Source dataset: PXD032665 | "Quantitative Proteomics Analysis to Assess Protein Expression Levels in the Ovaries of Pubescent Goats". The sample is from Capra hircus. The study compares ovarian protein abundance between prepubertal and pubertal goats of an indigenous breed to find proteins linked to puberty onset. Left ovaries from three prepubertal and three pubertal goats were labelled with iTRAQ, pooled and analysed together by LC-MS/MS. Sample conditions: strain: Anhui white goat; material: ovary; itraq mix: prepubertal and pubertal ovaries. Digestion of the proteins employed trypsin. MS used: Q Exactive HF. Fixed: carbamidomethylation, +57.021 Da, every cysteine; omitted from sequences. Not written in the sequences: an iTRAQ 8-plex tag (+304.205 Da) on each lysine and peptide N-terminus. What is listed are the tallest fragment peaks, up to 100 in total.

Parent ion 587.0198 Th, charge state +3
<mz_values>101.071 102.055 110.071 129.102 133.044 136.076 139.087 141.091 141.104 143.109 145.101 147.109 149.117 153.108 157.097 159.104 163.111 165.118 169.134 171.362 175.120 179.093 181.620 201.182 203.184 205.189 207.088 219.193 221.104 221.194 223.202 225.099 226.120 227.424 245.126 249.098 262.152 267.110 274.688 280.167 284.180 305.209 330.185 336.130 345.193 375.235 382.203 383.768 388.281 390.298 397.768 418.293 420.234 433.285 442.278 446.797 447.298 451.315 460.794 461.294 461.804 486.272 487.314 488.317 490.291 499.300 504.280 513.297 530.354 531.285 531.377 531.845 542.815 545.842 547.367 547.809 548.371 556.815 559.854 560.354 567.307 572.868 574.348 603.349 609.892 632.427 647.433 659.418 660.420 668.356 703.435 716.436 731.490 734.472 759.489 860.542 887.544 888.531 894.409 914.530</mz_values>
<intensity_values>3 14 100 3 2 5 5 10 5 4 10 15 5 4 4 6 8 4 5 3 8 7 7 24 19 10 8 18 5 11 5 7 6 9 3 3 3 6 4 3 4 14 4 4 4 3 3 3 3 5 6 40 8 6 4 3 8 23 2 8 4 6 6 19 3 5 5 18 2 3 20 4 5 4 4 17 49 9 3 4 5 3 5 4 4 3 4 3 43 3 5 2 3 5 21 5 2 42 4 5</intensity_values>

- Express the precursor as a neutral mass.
  1758.038 Da, which is the difference m/z − 1.00728 multiplied by 3.

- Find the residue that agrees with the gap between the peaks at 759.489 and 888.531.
  The gap is 129.042, which matches glutamate (E), residue mass 129.043.

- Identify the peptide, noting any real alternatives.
  1) LIEVEHSVPK	secure, 99%

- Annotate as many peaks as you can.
  451.315 [y(1)], 548.371 [y(2)], 274.688 [y(2)++], 647.433 [y(3)], 734.472 [y(4)], 418.293 [b(1)], 531.377 [b(2)], 660.420 [b(3)], 759.489 [b(4)], 888.531 [b(5)], 513.297 [b(6)++], 556.815 [b(7)++], 530.354 [y(2)-H2O], 547.809 [b(7)-H2O++], 390.298 [a(1)], 632.427 [a(3)], 731.490 [a(4)], 207.088 [int. HS-H2O], 225.099 [int. HS], 249.098 [int. EH-H2O], 267.110 [int. EH], 102.055 [imm E], 110.071 [imm H], 305.209 [intact tag]